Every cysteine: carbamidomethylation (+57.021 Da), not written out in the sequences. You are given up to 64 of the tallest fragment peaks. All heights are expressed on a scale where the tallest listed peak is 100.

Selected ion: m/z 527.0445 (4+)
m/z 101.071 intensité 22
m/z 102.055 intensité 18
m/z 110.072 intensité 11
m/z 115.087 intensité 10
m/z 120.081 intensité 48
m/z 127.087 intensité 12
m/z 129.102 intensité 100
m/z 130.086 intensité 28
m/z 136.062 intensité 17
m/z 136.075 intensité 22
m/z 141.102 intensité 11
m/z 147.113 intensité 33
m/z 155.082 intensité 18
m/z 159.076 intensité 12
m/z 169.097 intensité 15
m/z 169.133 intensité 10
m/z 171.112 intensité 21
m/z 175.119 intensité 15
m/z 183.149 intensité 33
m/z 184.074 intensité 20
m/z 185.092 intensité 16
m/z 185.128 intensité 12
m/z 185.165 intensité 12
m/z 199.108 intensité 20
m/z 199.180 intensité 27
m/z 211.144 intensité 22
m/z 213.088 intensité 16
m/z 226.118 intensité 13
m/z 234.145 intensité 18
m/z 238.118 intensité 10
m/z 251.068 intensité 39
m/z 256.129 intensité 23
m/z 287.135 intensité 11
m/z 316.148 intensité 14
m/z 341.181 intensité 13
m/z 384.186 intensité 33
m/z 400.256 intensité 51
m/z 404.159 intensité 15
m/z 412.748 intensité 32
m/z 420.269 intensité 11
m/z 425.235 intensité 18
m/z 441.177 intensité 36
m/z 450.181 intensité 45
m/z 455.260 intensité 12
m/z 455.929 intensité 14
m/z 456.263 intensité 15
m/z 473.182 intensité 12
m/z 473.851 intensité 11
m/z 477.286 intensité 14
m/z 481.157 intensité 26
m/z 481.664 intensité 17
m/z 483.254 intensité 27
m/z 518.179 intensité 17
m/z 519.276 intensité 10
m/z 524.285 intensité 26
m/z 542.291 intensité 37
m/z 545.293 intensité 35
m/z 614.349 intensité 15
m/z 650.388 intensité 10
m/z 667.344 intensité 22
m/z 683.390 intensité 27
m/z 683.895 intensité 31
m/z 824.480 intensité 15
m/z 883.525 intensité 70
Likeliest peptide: KSAPGTPTPSAQVPIKPDVSK
P(correct): 90%
Mods: none; Monoisotopic mass: 2104.1528 Da; Share of listed intensity explained: 43%; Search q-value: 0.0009; Protein match: Uncharacterized protein (D9Q98_008180, A0A9D4YSZ8); Observed mass: 2104.149 Da; Residues the ladder does not order: K1-T6, P7-T8, P9-V13, P14-K16, P17-V19
Assigned peaks: y(1)+ +K = 147.113, y(2)+ +S = 234.145, y(5)+ +PDV = 545.293, y(8)+ +PIK = 883.525, y(13)++ = 683.390, y(13)+++ = 455.929, b(6)+ = 542.291, y(1)-H2O+ = 129.102, y(1)-NH3+ = 130.086, b(2)-NH3+ = 199.108, b(6)-H2O+ = 524.285, APG internal = 226.118, SAP-H2O internal = 238.118, SAP internal = 256.129, SAQ internal = 287.135, KPD internal = 341.181, PSAQ internal = 384.186, PSAQV internal = 483.254, PIKPDV internal = 650.388, Q immonium = 101.071, y(13)+++ 13C = 456.263, y(13)++ 13C = 683.895

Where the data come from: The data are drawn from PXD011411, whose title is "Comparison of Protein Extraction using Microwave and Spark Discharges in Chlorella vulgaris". Material from Chlorella vulgaris was analysed. The study compares protein extraction from the green alga Chlorella vulgaris by classical microwave treatment and by a self-developed spark discharge (plasma), and looks at protein modifications to judge which method is gentler. Proteins were recovered from the supernatant and the pellet, processed either directly after treatment or after 2 h incubation on ice. Sample conditions: material: whole cells; treatment: spark discharge; extract: pellet; time: directly processed. The protease used was trypsin. Data were collected with HCD fragmentation on Q Exactive.